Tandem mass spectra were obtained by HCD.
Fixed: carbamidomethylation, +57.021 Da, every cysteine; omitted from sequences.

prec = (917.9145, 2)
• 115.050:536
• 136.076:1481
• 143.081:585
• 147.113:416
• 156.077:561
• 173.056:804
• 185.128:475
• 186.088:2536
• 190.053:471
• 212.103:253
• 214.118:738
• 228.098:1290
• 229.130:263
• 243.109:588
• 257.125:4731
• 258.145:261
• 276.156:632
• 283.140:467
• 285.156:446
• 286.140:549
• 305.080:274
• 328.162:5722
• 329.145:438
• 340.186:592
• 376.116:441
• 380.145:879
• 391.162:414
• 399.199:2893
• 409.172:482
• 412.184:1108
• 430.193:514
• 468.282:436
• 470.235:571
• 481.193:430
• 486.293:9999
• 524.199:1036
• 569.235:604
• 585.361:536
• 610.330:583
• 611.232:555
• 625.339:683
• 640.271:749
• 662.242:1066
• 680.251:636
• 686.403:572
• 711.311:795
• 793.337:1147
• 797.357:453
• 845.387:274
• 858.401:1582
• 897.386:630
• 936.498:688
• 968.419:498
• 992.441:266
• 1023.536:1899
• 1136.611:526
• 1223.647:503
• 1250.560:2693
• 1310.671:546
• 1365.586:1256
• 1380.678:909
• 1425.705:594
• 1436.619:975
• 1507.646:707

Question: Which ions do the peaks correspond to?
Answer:
m/z 115.050: b(1)
m/z 136.076: imm Y
m/z 143.081: internal AA
m/z 156.077: y(1)
m/z 186.088: b(2)
m/z 212.103: internal PN
m/z 214.118: internal AAA
m/z 229.130: a(3)
m/z 243.109: y(2)
m/z 257.125: b(3)
m/z 283.140: internal PNA
m/z 285.156: internal AAAA
m/z 328.162: b(4)
m/z 329.145: internal AAAD
m/z 399.199: b(5)
m/z 470.235: b(6)
m/z 569.235: y(4)
m/z 640.271: y(5)
m/z 711.311: y(6)
m/z 897.386: y(7)
m/z 968.419: y(8)
m/z 1250.560: y(11)
m/z 1365.586: y(12)
m/z 1436.619: y(13)

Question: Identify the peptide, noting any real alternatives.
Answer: [Carbamyl]-AAAAAADPNAAWAAYYSH
ID confidence: very strong, 99%